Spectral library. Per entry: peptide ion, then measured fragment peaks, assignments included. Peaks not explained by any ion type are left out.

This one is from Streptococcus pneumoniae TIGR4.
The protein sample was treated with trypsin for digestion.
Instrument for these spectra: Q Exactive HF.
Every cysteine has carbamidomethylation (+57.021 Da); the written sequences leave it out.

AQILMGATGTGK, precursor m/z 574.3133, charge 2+
84.081	14	imm(K-NH3)
86.098	24	imm(L/I)
129.102	24	y1-H2O
130.086	19	y1-NH3
147.112	31	y1
183.078	19	b2-NH3
200.103	100	b2
313.187	22	b3
362.203	14	y4
463.244	15	y5
591.313	23	y7
722.340	21	y8
Confidence: 99%